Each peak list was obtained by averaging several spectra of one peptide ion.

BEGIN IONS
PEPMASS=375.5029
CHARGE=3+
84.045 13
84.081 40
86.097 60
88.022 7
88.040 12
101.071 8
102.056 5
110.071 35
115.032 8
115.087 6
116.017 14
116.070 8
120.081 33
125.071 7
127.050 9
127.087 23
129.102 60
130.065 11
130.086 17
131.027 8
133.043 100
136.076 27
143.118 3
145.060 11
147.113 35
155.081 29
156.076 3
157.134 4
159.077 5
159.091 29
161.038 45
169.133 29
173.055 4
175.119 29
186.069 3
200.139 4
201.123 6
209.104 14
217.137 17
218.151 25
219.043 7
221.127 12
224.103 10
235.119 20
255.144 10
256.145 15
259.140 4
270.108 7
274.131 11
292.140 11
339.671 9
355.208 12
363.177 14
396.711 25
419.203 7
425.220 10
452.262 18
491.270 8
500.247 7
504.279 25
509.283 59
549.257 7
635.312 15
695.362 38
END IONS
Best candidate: C[Carbamidomethyl]DGPWGPHAK (99%)
Monoisotopic mass: 1123.4869 Da; Species: Escherichia coli
Peak annotations: 133.043 a(1) | 129.102 y(1)-H2O | 509.283 y(5) | 84.081 immonium K-NH3 | 695.362 y(6) | 110.071 immonium H | 147.113 y(1) | 159.091 immonium W | 396.711 y(7)++ | 218.151 y(2) | 452.262 y(4) | 130.086 y(1)-NH3 | 363.177 internal-GPHA | 355.208 y(3) | 88.040 immonium D | 292.140 internal-GPH | 425.220 y(8)++ | 255.144 y(5)++ | 339.671 y(6)-NH3++ | 270.108 internal-DGP | 201.123 y(2)-NH3 | 200.139 y(2)-H2O

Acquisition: The specimen is from Escherichia coli. Frag. method: HCD.